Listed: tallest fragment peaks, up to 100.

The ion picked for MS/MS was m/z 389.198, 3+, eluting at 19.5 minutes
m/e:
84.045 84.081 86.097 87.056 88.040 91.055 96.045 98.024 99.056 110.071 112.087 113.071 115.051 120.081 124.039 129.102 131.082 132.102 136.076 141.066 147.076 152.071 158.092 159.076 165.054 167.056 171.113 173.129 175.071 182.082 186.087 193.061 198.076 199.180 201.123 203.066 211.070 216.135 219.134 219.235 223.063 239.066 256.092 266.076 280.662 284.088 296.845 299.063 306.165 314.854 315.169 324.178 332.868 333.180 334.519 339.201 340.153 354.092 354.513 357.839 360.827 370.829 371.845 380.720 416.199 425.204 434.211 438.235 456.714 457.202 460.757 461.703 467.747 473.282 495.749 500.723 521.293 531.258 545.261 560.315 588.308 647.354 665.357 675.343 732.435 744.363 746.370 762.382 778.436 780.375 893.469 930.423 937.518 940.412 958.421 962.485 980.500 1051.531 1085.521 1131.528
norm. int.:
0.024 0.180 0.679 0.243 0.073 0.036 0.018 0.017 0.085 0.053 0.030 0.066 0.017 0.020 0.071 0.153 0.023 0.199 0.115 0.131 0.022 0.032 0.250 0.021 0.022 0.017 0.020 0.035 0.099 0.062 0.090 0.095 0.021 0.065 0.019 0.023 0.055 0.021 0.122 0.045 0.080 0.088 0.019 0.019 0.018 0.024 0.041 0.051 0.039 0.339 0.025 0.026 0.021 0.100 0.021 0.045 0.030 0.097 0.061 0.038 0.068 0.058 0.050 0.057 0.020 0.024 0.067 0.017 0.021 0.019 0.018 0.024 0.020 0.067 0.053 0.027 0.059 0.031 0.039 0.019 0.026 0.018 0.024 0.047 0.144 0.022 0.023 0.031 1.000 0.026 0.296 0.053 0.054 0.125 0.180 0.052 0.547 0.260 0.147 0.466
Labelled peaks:
ion	m/z
y1 +L	132.10
y2 +S	219.13
y3 +S	306.17
y5 +SK	521.29
y6++ +R	339.20
y7 +T	778.44
y8 +D	893.47
y9 +S	980.50
y10 +A	1051.53
b2 +NA	186.09
y2-H2O	201.12
y7-H2O++	380.72
y8-H2O++	438.24
y9-H2O	962.49
b3-NH3	256.09
b9-NH3	930.42
a1	87.06
a2	158.09
internal AS-CO	131.08
internal AS-H2O	141.07
internal SS-CO	147.08
internal AS	159.08
internal SS	175.07
internal SD	203.07
internal SK	216.14
internal TRSK	473.28
K-NH3 immonium	84.08
L/I immonium	86.10
D immonium	88.04
R-NH3 immonium	112.09
Suggested sequence: NASDTRSKSSL, 99%
Elemental formula: C45H80N16O20
Calculated monoisotopic mass: 1164.5735 Da
Bonds covered: 9 of 10
Protein: Replication factor C subunit 1 (RFC1, P35251)
Species: Homo sapiens

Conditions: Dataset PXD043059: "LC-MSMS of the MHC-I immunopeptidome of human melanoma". Taxon: Homo sapiens. Sample details: extract: MHC class I immunoprecipitated peptides. The peptides were analyzed without enzymatic digestion. The spectra were recorded on orbitrap.